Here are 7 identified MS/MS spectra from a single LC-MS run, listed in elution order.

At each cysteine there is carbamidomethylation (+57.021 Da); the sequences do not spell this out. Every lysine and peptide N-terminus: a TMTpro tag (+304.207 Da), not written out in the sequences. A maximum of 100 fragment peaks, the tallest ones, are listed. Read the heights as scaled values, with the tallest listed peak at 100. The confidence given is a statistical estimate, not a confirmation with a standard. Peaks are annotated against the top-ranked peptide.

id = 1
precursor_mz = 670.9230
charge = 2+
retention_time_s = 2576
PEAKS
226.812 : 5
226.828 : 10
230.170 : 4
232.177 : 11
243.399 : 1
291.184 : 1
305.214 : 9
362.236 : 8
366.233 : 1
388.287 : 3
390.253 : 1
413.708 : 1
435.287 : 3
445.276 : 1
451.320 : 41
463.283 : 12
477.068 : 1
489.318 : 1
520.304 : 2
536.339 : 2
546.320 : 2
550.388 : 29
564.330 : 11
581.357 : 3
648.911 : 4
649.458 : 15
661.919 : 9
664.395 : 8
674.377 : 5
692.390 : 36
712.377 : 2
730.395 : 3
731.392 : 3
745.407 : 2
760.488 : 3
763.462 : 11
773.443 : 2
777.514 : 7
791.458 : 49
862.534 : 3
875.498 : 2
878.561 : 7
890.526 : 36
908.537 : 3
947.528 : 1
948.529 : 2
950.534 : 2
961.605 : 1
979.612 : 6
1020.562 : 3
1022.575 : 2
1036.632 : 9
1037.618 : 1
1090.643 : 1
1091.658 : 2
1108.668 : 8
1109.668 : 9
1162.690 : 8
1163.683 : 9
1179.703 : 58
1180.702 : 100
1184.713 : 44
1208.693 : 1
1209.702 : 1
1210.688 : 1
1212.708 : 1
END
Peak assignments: {"cleaved tag": 305.214, "b1": 362.236, "a2": 435.287, "b2-H2O": 445.276, "y1": 451.320, "b2": 463.283, "a3": 536.339, "b3-H2O": 546.320, "y2": 550.388, "b3": 564.330, "y3": 649.458, "p-H2O²⁺": 661.919, "a4": 664.395, "b4-H2O": 674.377, "b4": 692.390, "y4-NH3": 760.488, "a5": 763.462, "b5-H2O": 773.443, "y4": 777.514, "b5": 791.458, "a6": 862.534, "y5": 878.561, "b6": 890.526, "y6-H2O": 961.605, "y6": 979.612}
Likeliest peptide: GTTQVVK
Estimated confidence: almost certain
Mods: only the fixed ones; Bond coverage: 6 of 6

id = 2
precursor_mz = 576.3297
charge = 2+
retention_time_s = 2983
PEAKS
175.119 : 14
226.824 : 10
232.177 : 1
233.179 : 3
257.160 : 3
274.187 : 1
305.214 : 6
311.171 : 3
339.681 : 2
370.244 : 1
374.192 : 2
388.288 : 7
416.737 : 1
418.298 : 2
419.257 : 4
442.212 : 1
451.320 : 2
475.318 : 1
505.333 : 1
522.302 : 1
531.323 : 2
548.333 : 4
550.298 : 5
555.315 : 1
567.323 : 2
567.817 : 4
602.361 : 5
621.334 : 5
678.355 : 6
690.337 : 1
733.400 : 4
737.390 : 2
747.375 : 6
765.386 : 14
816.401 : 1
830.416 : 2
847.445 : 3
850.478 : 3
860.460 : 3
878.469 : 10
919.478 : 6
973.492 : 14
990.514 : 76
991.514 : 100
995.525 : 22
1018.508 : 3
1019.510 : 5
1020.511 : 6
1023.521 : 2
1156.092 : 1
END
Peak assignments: {"y1": 175.119, "y2-NH3": 257.160, "y2": 274.187, "cleaved tag": 305.214, "y3-NH3": 370.244, "b1": 419.257, "a2": 522.302, "y5": 531.323, "b2": 550.298, "p-H2O²⁺": 567.323, "p-NH3²⁺": 567.817, "y6": 602.361, "b3": 621.334, "b4": 678.355, "y7": 733.400, "a5": 737.390, "b5-H2O": 747.375, "b5": 765.386, "a6": 850.478, "b6-H2O": 860.460, "b6": 878.469}
Likeliest peptide: NMAGSLVR
Estimated confidence: almost certain
Mods: only the fixed ones; Bond coverage: 7 of 7

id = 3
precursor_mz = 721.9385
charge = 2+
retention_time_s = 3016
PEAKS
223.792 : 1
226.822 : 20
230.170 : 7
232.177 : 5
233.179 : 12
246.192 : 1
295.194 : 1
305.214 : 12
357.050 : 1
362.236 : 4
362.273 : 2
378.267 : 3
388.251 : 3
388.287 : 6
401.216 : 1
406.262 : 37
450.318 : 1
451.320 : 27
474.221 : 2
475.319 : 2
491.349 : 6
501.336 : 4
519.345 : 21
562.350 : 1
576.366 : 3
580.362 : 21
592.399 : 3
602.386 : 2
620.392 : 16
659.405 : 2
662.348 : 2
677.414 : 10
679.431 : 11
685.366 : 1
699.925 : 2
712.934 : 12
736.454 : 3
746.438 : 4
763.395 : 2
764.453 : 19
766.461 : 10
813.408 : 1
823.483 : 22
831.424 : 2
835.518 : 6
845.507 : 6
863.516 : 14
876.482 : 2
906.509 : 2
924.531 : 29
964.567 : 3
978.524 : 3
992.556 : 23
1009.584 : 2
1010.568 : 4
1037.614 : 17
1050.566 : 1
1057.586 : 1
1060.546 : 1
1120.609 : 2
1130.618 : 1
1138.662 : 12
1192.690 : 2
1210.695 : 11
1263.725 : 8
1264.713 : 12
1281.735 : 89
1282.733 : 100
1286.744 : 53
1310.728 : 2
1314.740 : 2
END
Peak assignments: {"cleaved tag": 305.214, "a1": 378.267, "b1": 406.262, "y1": 451.320, "a2": 491.349, "b2-H2O": 501.336, "b2": 519.345, "y2-H2O": 562.350, "y2": 580.362, "a3": 592.399, "b3-H2O": 602.386, "b3": 620.392, "b4-H2O": 659.405, "b4": 677.414, "y3": 679.431, "p-H2O²⁺": 712.934, "a5": 736.454, "b5-H2O": 746.438, "b5": 764.453, "y4": 766.461, "y5": 823.483, "a6": 835.518, "b6-H2O": 845.507, "b6": 863.516, "y6": 924.531, "a7": 964.567, "b7": 992.556, "y7": 1037.614}
Likeliest peptide: TITGSVEK
Estimated confidence: almost certain
Mods: only the fixed ones; Bond coverage: 7 of 7

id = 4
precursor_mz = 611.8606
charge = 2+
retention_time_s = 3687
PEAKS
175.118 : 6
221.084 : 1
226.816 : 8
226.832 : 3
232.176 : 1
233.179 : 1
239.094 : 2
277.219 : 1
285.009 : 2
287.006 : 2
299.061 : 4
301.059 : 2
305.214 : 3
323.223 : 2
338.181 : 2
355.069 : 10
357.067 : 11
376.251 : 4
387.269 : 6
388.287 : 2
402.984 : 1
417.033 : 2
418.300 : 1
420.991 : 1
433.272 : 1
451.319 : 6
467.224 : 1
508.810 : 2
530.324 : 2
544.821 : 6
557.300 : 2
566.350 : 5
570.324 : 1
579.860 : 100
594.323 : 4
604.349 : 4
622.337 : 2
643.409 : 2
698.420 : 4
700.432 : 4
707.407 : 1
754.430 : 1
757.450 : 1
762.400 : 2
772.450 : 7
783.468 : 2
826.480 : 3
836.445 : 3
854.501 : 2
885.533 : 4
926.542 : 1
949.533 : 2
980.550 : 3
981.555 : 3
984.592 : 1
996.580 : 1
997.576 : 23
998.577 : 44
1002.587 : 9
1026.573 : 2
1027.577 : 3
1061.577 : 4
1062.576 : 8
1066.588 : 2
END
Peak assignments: {"y1": 175.118, "cleaved tag": 305.214, "b1": 376.251, "y3": 387.269, "b3-CH4SO": 530.324, "p-CH4SO²⁺": 579.860, "b3": 594.323, "b4-CH4SO": 643.409, "y6": 700.432, "b4": 707.407, "b5-CH4SO": 772.450, "y7-CH4SO": 783.468, "b5": 836.445, "b6-CH4SO": 885.533, "b6": 949.533}
Likeliest peptide: AM(ox)ALELVR
Estimated confidence: highly likely
Mods: oxidation on M2; Bond coverage: 7 of 7

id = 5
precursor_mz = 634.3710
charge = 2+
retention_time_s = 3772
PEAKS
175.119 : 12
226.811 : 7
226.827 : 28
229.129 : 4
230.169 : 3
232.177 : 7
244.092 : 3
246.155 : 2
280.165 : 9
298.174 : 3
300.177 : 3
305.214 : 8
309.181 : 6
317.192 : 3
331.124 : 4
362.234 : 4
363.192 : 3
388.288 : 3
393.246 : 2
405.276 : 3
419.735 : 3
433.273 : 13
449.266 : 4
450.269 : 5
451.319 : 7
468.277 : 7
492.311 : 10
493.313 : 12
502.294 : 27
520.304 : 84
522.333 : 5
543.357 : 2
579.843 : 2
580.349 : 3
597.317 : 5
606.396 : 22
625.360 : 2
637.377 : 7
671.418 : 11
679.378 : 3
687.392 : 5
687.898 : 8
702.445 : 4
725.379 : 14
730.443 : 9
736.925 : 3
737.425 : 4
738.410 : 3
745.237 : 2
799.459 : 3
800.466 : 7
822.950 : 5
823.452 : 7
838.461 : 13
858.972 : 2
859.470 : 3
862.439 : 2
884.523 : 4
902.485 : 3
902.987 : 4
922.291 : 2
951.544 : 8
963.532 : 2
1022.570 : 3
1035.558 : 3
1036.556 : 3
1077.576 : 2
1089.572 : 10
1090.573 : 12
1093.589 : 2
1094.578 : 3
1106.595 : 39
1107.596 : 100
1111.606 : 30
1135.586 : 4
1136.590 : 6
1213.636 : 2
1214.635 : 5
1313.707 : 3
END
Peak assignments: {"y1": 175.119, "y2-NH3": 229.129, "y2": 246.155, "cleaved tag": 305.214, "y3": 317.192, "b1": 468.277, "y5": 543.357, "b2": 597.317, "p-H2O²⁺": 625.360, "y6": 671.418, "b3": 725.379, "y7": 800.466, "b4": 838.461, "b5": 951.544, "b6": 1022.570}
Likeliest peptide: YEQLLAAR
Estimated confidence: highly likely
Mods: only the fixed ones; Bond coverage: 7 of 7

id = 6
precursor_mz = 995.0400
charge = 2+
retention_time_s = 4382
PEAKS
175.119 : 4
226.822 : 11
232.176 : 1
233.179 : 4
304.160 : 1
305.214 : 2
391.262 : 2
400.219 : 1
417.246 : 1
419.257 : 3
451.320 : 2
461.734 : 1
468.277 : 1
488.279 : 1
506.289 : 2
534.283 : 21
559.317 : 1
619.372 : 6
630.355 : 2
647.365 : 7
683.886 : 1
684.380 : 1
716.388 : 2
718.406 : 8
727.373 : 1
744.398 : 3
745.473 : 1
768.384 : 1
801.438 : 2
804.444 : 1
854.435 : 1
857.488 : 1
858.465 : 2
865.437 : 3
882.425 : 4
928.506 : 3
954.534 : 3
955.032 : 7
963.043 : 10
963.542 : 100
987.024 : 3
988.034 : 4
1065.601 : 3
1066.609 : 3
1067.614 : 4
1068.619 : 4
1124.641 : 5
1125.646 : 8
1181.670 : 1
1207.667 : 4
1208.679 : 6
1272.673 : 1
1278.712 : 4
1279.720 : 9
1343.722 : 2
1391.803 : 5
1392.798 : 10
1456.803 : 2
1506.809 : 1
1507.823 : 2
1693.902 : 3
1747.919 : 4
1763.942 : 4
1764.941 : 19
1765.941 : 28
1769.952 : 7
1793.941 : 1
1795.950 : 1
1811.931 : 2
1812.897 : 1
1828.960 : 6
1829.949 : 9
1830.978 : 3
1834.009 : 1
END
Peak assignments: {"y1": 175.119, "y2": 304.160, "cleaved tag": 305.214, "a1": 391.262, "y3-NH3": 400.219, "y3": 417.246, "b1": 419.257, "y4": 488.279, "a2": 506.289, "b2": 534.283, "y5": 559.317, "a3": 619.372, "y6": 630.355, "b3": 647.365, "b4": 718.406, "y7-NH3": 727.373, "y7": 744.398, "b5-CH4SO": 801.438, "y8": 857.488, "b6-CH4SO": 858.465, "b5": 865.437, "p-CH4SO²⁺": 963.043, "y10": 1067.614, "y10+i": 1068.619, "y11": 1124.641, "y13-CH4SO": 1278.712, "y14-CH4SO": 1391.803}
Likeliest peptide: NDIAM(ox)GPLINAAALER
Estimated confidence: almost certain
Mods: oxidation on M5; Bond coverage: 14 of 15

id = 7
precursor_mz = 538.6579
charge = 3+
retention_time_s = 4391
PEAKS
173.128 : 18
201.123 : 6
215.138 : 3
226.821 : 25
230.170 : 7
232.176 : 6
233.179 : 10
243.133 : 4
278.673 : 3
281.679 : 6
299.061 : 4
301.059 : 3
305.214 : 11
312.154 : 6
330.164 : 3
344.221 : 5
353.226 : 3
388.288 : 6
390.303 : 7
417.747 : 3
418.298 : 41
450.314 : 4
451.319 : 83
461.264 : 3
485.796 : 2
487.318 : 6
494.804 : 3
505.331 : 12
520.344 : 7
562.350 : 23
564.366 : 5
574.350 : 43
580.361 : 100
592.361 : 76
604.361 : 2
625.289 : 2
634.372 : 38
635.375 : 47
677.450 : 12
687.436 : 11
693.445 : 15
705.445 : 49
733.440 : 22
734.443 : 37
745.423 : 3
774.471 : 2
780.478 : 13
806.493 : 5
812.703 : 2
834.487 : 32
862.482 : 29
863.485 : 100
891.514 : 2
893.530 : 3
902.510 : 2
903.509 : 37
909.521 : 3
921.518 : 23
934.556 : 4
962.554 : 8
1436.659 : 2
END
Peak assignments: {"int(SL-CO)": 173.128, "int(SL)": 201.123, "int(LE-CO)": 215.138, "int(LE)": 243.133, "y2-H2O²⁺": 281.679, "cleaved tag": 305.214, "int(SLE-H2O)": 312.154, "int(SLE)": 330.164, "a1": 390.303, "b1": 418.298, "y1": 451.319, "b2-H2O": 487.318, "b2": 505.331, "y2-H2O": 562.350, "a3": 564.366, "b3-H2O": 574.350, "y2": 580.361, "b3": 592.361, "a4": 677.450, "b4-H2O": 687.436, "y3": 693.445, "b4": 705.445, "y4": 780.478, "a5": 806.493, "b5": 834.487, "y5-H2O": 891.514, "a6": 893.530, "b6-H2O": 903.509, "y5": 909.521, "b6": 921.518}
Likeliest peptide: ISSLESLEK
Estimated confidence: almost certain
Mods: only the fixed ones; Bond coverage: 8 of 8

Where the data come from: The digestion used trypsin. The measurements were made on Orbitrap Fusion Lumos.